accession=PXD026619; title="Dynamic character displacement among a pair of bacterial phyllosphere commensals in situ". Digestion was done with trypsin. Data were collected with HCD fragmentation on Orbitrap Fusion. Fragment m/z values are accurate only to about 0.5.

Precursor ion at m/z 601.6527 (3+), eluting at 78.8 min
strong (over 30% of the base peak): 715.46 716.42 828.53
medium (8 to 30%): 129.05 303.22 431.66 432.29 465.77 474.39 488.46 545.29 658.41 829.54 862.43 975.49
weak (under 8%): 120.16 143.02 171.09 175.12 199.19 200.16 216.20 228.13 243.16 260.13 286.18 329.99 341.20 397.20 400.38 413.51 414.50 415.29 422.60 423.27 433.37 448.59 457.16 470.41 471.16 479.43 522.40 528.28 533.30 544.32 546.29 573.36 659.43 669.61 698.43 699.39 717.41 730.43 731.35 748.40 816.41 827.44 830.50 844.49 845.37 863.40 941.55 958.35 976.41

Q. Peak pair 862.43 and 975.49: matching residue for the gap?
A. Peak-to-peak difference 113.06; matches leucine or isoleucine (L/I), residue mass 113.08.

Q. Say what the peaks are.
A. 715.46 = y(6)+ | 828.53 = y(7)+ | 716.42 = y(6)+ M+1 | 545.29 = y(4)+ | 432.29 = y(3)+ | 862.43 = b(8)+ | 303.22 = y(2)+ | 829.54 = y(7)+ M+1 | 488.46 = b(9)++ | 975.49 = b(9)+ | 658.41 = y(5)+ | 431.66 = b(8)++ | 863.40 = b(8)+ M+1 | 546.29 = y(4)+ M+1 | 748.40 = b(7)+ | 175.12 = y(1)+ | 976.41 = b(9)+ M+1 | 659.43 = y(5)+ M+1 | 698.43 = y(6)-NH3+ | 433.37 = y(3)+ M+1 | 533.30 = b(5)+ | 286.18 = y(2)-NH3+ | 699.39 = y(6)-NH3+ M+1 | 260.13 = b(2)+ | 941.55 = y(8)+ | 731.35 = b(7)-NH3+ | 573.36 = b(11)++ | 243.16 = b(2)-NH3+

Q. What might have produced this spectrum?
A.
* MKGDTSQNLIGLLEQR - 99%

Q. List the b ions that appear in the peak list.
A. b2, b5, b7, b8, b9 and b11.

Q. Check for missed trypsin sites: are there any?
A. Missed sites: 1, after K2.